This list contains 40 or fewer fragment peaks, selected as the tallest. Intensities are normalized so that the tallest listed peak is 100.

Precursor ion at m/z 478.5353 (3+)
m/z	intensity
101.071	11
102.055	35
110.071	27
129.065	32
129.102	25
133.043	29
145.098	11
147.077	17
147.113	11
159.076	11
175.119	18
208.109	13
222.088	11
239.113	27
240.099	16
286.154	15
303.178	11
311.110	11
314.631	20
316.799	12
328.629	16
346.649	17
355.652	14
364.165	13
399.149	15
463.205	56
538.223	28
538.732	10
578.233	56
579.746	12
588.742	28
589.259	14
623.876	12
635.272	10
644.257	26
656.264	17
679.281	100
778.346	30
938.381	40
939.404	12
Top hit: [Acetyl]-SQTHC[Carbamidomethyl]VTDC[Carbamidomethyl]QR - high, 99%
Mods: acetylation on the N-terminus, carbamidomethylation on C5 and carbamidomethylation on C9; Mass error: +1.2 ppm; Explained intensity: 65%; Backbone bonds with an ion: 9 of 10; Precursor neutral mass: 1432.584 Da; Order not shown by the fragments: S1-Q2
Annotated peaks: 101.071 (imm Q); 102.055 (a1); 110.071 (imm H); 133.043 (imm C(cam)); 175.119 (y1); 239.113 (internal TH); 240.099 (b2-H2O); 286.154 (y2-NH3); 303.178 (y2); 328.629 (b5²⁺); 463.205 (y3); 538.223 (y8²⁺); 578.233 (y4); 579.746 (y9-H2O²⁺); 588.742 (y9²⁺); 644.257 (y10-NH3²⁺); 679.281 (y5); 778.346 (y6); 938.381 (y7)

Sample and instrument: Species of origin: Homo sapiens. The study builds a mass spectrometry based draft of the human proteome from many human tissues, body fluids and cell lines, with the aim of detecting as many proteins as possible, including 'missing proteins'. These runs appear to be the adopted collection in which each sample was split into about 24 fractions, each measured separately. The method of fragmentation was HCD.